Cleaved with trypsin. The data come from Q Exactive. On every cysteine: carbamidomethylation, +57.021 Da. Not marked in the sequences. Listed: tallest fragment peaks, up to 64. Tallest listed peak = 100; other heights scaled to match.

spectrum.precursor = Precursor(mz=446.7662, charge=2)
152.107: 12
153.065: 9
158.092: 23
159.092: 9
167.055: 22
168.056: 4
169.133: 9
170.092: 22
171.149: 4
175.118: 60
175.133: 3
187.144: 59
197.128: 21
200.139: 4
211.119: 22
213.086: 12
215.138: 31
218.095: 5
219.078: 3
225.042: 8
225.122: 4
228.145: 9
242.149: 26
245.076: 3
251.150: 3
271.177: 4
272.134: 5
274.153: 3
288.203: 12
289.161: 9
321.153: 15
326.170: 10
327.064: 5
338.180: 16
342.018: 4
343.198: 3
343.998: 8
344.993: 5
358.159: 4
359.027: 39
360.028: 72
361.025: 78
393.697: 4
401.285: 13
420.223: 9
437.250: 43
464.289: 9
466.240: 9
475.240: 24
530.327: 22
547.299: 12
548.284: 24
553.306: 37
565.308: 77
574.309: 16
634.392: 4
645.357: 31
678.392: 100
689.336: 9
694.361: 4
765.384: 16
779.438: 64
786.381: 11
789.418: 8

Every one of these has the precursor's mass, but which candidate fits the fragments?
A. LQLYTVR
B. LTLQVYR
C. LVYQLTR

The answer is B, LTLQVYR.

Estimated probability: 0.99
Interpreted peaks:
y5 678.392
y4 565.308
y6 779.438
y1 175.118
a2 187.144
y3 437.250
b2 215.138
internal LQ 242.149
y4-NH3 548.284
y1-NH3 158.092
b2-H2O 197.128
y2 338.180
y2-NH3 321.153
y4-H2O 547.299
y3-NH3 420.223
internal TLQ 343.198